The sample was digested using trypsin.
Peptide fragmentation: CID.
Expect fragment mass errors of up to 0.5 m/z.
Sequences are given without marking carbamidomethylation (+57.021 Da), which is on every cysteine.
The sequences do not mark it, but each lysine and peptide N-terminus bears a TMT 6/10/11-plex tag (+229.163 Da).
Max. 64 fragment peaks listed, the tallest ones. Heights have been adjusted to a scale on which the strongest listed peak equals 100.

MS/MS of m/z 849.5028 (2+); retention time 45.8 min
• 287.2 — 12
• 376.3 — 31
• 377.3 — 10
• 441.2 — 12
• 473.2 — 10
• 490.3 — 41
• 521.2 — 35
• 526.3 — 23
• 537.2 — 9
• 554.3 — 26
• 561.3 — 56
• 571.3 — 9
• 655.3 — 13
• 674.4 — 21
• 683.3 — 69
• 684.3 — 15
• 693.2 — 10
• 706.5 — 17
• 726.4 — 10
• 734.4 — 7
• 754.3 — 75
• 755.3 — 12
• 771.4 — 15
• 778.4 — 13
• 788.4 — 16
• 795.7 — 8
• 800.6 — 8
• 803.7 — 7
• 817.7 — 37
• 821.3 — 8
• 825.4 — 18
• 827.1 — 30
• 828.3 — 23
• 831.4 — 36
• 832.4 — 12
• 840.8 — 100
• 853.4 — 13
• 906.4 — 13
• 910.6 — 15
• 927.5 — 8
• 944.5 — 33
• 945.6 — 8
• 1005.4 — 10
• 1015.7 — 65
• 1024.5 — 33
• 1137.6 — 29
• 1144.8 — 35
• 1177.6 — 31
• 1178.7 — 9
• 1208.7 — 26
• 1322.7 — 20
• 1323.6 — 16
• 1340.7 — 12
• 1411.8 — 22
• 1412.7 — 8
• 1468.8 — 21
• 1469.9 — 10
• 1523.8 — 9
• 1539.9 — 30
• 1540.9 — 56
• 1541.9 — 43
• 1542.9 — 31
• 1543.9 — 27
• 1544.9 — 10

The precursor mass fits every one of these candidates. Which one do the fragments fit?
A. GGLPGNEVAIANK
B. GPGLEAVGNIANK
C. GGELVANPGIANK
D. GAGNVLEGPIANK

Best fit: B

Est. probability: 99%
Marked peaks: 287.2 is b1 | 376.3 is y1 | 377.3 is y1 isotope | 441.2 is b3 | 473.2 is y2-NH3 or y7(2+) | 490.3 is y2 | 526.3 is a4 | 554.3 is b4 | 561.3 is y3 | 655.3 is a5 | 674.4 is y4 | 683.3 is b5 | 684.3 is b5 isotope | 706.5 is y12(2+) | 726.4 is a6 | 754.3 is b6 | 755.3 is b6 isotope | 771.4 is y5-NH3 | 788.4 is y5 | 840.8 is precursor-H2O(2+) | 853.4 is b7 | 910.6 is b8 | 927.5 is y7-NH3 | 944.5 is y7 | 945.6 is y7 isotope | 1015.7 is y8 | 1024.5 is b9 | 1137.6 is b10 | 1208.7 is b11 | 1322.7 is b12 | 1323.6 is b12 isotope | 1411.8 is y12 | 1412.7 is y12 isotope